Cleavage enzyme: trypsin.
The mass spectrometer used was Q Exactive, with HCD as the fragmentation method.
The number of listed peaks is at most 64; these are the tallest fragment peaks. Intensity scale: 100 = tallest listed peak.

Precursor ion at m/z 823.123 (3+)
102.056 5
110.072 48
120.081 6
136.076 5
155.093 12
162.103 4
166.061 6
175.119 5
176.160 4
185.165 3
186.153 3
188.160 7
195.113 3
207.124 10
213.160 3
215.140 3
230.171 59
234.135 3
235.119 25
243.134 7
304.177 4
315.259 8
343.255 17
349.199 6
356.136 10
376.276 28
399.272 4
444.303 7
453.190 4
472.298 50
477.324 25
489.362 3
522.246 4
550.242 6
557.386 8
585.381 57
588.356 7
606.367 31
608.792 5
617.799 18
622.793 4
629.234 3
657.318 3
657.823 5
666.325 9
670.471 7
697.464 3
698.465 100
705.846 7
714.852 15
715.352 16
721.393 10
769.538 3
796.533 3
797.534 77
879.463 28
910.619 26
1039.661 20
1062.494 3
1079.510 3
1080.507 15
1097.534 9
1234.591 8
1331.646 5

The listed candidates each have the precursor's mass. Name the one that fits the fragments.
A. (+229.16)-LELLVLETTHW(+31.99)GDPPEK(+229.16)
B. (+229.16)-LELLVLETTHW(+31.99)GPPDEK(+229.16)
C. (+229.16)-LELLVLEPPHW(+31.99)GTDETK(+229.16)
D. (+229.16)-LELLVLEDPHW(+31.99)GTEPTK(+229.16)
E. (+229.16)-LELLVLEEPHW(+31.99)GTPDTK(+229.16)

Answer: C
The b and y ions that match come to 9 for A, 9 for B, 18 for C, 10 for D and 10 for E.

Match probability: 0.90
Fragment annotation: 102.06 E immonium, 110.07 H immonium, 185.17 int. LV-28, 195.11 int. PP, 207.12 int. PH-28, 213.16 int. LV, 215.14 int. EL-28, 230.17 whole tag, 235.12 int. PH, 243.13 int. EL, 315.26 a_1, 343.26 b_1, 356.14 int. HW(+31.99), 376.28 y_1, 444.30 a_2, 453.19 int. PHW(+31.99), 472.30 b_2, 477.32 y_2, 550.24 int. PPHW(+31.99), 557.39 a_3, 585.38 b_3, 588.36 y_3-18, 606.37 y_3, 608.79 y_8-18^2, 617.80 y_8^2, 657.32 y_9-18^2, 657.82 y_9-18^2 iso1, 666.33 y_9^2, 670.47 a_4, 698.47 b_4, 705.85 y_10-18^2, 714.85 y_10^2, 715.35 y_10^2 iso1, 721.39 y_4, 769.54 a_5, 797.53 b_5, 879.46 y_6, 910.62 b_6, 1039.66 b_7, 1080.51 y_7-17, 1097.53 y_7, 1234.59 y_8, 1331.65 y_9